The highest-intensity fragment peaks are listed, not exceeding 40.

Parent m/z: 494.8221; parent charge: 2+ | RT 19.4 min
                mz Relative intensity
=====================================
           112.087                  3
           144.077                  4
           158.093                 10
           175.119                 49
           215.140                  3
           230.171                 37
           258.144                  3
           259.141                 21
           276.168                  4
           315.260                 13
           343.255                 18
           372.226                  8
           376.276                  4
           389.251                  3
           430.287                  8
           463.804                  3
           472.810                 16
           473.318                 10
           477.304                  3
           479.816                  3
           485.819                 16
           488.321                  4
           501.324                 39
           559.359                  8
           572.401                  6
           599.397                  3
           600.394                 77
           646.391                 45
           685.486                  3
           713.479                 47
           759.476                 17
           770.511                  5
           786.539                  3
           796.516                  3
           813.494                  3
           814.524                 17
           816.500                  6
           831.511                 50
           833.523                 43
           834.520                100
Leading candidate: [+229.1629]-ISAVLTR
Confidence in the match: firm, 99%
Mods: a TMT 6/10/11-plex tag on the N-terminus
Elemental formula: C41[13C]4H82N11[15N]O12
Precursor error: +1.7 ppm
Matched intensity: 62%
Bond coverage: 6 of 6
Taxon: Chlamydomonas reinhardtii
Fragment matches:
b4 600.39
y1 175.12
b5 713.48
y6 646.39
b3 501.32
intact tag 230.17
y2-NH3 259.14
b1 343.26
b6 814.52
precursor-H2O^2 485.82
a1 315.26
y1-NH3 158.09
y3-NH3 372.23
y5 559.36
b2 430.29
a4 572.40
y4 488.32
y2 276.17
internal LT 215.14
Imm-R-NH3 112.09
internal SAV 258.14
b6-H2O 796.52
a5 685.49
y3 389.25

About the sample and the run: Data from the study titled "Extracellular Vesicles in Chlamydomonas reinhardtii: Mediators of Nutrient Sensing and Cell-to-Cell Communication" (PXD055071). This one is from Chlamydomonas reinhardtii. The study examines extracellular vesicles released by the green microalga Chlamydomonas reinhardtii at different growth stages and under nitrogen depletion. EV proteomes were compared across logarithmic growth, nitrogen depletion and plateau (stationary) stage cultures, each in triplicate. Recorded for this sample: material: extracellular vesicles from culture medium. The proteins were cleaved with trypsin. The instrument in this experiment was Orbitrap Fusion; ions were fragmented by HCD.